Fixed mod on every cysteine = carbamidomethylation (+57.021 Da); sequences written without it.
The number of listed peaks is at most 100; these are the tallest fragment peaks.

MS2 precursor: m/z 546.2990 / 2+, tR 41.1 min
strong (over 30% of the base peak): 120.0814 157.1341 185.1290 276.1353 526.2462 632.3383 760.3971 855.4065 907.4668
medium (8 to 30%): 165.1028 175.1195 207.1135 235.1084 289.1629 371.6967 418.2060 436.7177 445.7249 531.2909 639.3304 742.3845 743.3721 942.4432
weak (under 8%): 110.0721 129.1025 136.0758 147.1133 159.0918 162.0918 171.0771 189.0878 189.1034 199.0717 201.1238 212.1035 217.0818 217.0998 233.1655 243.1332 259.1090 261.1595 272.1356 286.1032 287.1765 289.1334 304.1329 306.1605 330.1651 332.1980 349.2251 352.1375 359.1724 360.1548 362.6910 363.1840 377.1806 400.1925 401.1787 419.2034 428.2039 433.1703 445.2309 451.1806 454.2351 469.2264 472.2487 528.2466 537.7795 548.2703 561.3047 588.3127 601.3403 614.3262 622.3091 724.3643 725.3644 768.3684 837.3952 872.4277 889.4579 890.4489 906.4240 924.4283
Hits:
1. AIFQTIQ(deam)NR - 99%
Modified residues: deamidation on Q7
Elemental formula: C48H78N14O15
Mass error: +5.8 ppm
Cleavages seen: 7 of 8
From protein: Importin-7 (IPO7, O95373)
Protein's organism: Homo sapiens
Order not shown by the fragments: A1-I2
Peak identities:
175.1195  y1
289.1629  y2
418.2060  y3
531.2909  y4
632.3383  y5
760.3971  y6
907.4668  y7
454.2351  y7(2+)
185.1290  b2
332.1980  b3
561.3047  b5
272.1356  y2-17
400.1925  y3-18
401.1787  y3-17
614.3262  y5-18
742.3845  y6-18
743.3721  y6-17
371.6967  y6-18(2+)
889.4579  y7-18
445.2309  y7-18(2+)
445.7249  y7-17(2+)
157.1341  a2
537.7795  precursor-17(2+)
233.1655  int. IF-28
243.1332  int. IQ(deam)
261.1595  int. IF
276.1353  int. FQ
359.1724  int. FQT-18
377.1806  int. FQT
120.0814  imm(F)

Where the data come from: Sample from Homo sapiens. Protease: trypsin. Spectra were acquired by HCD fragmentation.